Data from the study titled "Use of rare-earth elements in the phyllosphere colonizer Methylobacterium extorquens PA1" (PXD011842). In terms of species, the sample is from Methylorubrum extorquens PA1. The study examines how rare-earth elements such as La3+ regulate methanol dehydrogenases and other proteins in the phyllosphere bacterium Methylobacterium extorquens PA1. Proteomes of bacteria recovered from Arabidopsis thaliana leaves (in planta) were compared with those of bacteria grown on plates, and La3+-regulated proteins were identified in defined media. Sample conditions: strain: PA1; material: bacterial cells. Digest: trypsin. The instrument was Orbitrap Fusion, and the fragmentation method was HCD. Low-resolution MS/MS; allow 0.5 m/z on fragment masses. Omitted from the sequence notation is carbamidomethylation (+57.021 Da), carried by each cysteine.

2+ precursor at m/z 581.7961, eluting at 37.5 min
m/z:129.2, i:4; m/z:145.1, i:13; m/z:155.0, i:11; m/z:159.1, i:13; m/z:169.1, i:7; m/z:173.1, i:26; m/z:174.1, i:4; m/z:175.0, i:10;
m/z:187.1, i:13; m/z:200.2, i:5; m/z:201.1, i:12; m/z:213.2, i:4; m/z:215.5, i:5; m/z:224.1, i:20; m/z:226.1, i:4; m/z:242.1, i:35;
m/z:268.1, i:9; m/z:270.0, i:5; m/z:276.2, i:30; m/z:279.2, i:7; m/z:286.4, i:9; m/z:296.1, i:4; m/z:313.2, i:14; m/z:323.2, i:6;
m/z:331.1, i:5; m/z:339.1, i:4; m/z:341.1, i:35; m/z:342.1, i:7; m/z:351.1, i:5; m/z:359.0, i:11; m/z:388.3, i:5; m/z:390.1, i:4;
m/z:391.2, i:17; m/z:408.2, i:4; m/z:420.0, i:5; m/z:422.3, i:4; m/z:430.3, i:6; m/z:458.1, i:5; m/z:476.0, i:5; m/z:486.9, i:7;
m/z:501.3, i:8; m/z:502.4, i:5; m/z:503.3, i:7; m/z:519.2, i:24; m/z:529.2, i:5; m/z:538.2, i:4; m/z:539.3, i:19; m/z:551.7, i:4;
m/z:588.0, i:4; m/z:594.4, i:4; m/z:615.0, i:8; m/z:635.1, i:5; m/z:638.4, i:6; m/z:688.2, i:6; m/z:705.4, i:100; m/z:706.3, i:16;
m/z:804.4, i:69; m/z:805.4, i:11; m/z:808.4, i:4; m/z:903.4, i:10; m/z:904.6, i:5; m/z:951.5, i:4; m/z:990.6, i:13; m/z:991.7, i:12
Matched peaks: [(175.0, "y1 +R"), (276.2, "y2 +T"), (391.2, "y3 +D"), (519.2, "y4 +Q"), (705.4, "y5 +W"), (804.4, "y6 +V"), (903.4, "y7 +V"), (990.6, "y8 +S"), (173.1, "b2 +AT"), (501.3, "y4-H2O"), (155.0, "b2-H2O"), (242.1, "b3-H2O"), (341.1, "b4-H2O"), (145.1, "a2"), (430.3, "a5"), (159.1, "imm W"), (706.3, "y5 isotope"), (805.4, "y6 isotope"), (904.6, "y7 isotope")]
Top hit: ATSVVWQDTR
Confidence: 99%
Competing matches: none
PTMs: none; Error: -0.2 ppm; Bonds covered: 8 of 9; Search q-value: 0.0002; Observed mass: 1161.578 Da; Stretches of unproven order: A1-T2